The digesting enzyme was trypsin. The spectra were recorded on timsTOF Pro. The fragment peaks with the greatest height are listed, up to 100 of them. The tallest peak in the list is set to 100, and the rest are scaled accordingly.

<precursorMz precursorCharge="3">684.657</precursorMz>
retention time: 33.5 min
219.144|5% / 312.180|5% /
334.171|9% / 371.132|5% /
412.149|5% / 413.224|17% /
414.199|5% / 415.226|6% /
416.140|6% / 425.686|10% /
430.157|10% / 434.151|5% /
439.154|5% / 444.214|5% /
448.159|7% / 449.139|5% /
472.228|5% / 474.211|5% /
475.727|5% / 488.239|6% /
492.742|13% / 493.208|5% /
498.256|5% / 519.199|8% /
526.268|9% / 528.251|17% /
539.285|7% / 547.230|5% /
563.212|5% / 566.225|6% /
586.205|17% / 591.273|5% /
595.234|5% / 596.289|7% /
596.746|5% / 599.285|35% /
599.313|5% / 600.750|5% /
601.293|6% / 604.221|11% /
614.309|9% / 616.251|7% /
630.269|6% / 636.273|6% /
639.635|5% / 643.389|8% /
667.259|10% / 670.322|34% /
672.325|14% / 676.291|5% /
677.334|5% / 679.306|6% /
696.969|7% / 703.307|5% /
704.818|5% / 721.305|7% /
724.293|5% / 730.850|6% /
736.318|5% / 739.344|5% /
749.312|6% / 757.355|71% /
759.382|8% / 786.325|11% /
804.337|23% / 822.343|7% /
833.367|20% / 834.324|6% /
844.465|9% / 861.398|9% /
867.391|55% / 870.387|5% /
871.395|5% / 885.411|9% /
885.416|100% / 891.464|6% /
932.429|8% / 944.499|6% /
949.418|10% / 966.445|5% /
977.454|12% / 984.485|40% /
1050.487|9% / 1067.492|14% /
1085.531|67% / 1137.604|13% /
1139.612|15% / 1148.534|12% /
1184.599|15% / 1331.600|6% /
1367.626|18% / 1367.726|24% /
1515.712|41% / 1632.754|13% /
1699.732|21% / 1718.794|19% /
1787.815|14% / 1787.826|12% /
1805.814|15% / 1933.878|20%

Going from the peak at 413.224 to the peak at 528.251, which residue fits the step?
The residue matching the gap of 115.027 is aspartate (D), residue mass 115.027.

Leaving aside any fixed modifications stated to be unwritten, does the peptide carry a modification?
No.

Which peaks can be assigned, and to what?
y2 (312.180), y3 (413.224), y4 (528.251), y5 (599.285), y6 (670.322), y7 (757.355), y8 (885.416), y9 (984.485), y9++ (492.742), y10 (1085.531), y11 (1184.599), y17 (1718.794), y18 (1805.814), b3 (334.171), y7-H2O (739.344), y8-H2O (867.391), y18-H2O (1787.815), b8-H2O (749.312), b10-H2O (949.418), b11-H2O (1050.487)

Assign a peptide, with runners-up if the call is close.
VFSSDGSSTVTVQSAADTHR
Est. probability: 0.99